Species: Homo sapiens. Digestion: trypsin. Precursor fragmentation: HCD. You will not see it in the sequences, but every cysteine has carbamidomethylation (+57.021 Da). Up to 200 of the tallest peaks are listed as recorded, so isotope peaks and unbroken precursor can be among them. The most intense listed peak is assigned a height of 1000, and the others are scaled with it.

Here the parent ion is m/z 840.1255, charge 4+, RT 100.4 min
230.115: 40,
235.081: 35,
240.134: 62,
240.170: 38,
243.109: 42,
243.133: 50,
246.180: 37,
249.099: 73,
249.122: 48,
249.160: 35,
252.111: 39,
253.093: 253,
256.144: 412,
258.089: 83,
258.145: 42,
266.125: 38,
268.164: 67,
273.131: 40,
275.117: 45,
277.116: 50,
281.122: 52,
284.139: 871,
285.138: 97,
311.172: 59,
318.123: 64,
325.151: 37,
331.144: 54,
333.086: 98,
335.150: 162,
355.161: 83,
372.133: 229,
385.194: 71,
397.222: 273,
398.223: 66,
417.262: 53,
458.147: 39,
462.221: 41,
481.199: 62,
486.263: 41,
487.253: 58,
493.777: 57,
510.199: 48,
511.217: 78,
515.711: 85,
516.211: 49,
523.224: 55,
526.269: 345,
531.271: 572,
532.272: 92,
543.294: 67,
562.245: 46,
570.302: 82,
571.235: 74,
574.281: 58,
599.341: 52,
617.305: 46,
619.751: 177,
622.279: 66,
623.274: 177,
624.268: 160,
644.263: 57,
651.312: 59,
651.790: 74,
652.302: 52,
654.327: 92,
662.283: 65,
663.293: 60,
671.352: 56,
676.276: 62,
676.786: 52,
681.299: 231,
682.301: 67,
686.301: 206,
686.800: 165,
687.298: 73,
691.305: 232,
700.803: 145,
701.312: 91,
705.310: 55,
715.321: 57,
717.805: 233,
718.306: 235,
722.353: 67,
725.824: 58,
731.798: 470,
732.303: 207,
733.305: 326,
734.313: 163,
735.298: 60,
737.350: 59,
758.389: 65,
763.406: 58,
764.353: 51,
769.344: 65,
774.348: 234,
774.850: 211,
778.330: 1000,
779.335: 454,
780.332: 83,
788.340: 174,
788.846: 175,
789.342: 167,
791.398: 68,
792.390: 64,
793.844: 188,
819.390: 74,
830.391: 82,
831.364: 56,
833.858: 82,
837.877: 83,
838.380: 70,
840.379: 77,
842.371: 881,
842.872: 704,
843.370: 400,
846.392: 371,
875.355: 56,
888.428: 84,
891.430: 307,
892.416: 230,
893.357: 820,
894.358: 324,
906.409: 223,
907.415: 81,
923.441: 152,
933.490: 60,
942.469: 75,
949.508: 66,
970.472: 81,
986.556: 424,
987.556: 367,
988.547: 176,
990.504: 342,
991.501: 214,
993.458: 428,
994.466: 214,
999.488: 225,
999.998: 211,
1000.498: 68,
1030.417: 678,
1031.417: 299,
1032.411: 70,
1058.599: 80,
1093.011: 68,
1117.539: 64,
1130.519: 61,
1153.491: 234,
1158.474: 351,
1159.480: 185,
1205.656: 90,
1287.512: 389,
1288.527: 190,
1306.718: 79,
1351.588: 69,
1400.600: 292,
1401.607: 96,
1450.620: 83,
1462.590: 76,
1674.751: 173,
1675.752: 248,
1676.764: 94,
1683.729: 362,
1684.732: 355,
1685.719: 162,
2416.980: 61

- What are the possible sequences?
  (pyro)-QLPCNHLFHDGCIVPWLEQHDSCPVCR (confident, 99%)

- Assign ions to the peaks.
  243.133 [internal LE], 252.111 [internal NH], 253.093 [internal HD], 256.144 [internal PW-CO], 258.089 [internal PC], 266.125 [internal QH], 284.139 [internal PW], 318.123 [y2-NH3], 331.144 [internal GCI], 333.086 [internal DGC], 335.150 [y2], 372.133 [internal PCN], 397.222 [internal PWL], 398.223 [internal PWL iso1], 515.711 [y8 2+], 516.211 [y8 2+ iso1], 531.271 [y4], 532.272 [y4 iso1], 571.235 [y9-NH3 2+], 622.279 [internal PCNHL], 623.274 [b10 2+], 644.263 [y10 2+], 651.790 [b11 2+], 654.327 [internal PWLEQ], 691.305 [y5], 700.803 [y11 2+], 705.310 [a6], 731.798 [b12 2+], 732.303 [b12 2+ iso1], 733.305 [b6], 734.313 [b6 iso1], 769.344 [internal PCNHLF], 778.330 [y6], 779.335 [y6 iso1], 780.332 [y6 iso2], 788.340 [b13 2+], 788.846 [b13 2+ iso1], 789.342 [b13 2+ iso2], 793.844 [y12 2+], 833.858 [y13-NH3 2+], 837.877 [b14 2+], 838.380 [b14 2+ iso1], 842.371 [y13 2+], 842.872 [y13 2+ iso1], 843.370 [y13 2+ iso2], 846.392 [b7], 875.355 [y7-H2O], 893.357 [y7], 894.358 [y7 iso1], 993.458 [b8], 994.466 [b8 iso1], 1030.417 [y8], 1031.417 [y8 iso1], 1130.519 [b9], 1158.474 [y9], 1159.480 [y9 iso1], 1287.512 [y10], 1400.600 [y11], 1401.607 [y11 iso1], 1462.590 [b12], 1674.751 [b14], 1675.752 [b14 iso1], 1676.764 [b14 iso2], 1683.729 [y13], 1684.732 [y13 iso1]

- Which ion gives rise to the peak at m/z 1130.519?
  The peak at m/z 1130.519 comes from b9, that is, the first 9 residues (QLPCNHLFH), charge 1+.

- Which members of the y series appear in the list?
  y2, y4, y5, y6, y7, y8, y9, y10, y11, y12 and y13.

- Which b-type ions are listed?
  b6, b7, b8, b9, b10, b11, b12, b13 and b14.

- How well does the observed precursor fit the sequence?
  The calculated m/z comes out at 840.1257, for an error of -0.2 ppm.